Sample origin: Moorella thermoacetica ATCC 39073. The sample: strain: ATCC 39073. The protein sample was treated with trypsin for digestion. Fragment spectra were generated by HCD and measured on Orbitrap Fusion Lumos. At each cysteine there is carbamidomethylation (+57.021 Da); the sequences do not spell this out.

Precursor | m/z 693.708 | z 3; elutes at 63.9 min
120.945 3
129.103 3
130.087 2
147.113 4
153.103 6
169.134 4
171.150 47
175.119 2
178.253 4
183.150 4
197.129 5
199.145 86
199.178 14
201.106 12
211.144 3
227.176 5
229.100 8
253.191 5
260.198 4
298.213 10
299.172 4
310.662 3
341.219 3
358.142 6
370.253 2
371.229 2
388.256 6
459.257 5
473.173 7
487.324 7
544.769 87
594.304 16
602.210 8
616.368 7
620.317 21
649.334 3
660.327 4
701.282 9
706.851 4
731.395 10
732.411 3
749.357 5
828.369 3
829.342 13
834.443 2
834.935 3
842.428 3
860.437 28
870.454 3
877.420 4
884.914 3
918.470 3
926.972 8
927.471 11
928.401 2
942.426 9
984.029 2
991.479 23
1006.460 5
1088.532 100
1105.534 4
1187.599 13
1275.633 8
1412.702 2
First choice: LLNALAAHGLVEQEPYQGR
Probability: 0.90
Also possible: none
PTMs: none; Elemental formula: C92H147N27O28; Theoretical neutral mass: 2078.0909 Da; Bond coverage: 10 of 18; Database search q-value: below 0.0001
Annotation: y1 175.119, a2 199.178, b2 227.176, y5++ 310.662, b3 341.219, y5 620.317, y12++ 706.851, y6 749.357, y7 877.420, y17++ 926.972, y17++ iso1 927.471, y8 1006.460, y9 1105.534, y11 1275.633, y12 1412.702
Apparently also in the isolation window: VVVPMEDEVQIK/2 at m/z 693.37, with y1 147.113, b2 199.145, y2 260.198, b3 298.213, y3 388.256, y4 487.324, y5 616.368, y6 731.395, y7 860.437, y8 991.479, y9 1088.532, y10 1187.599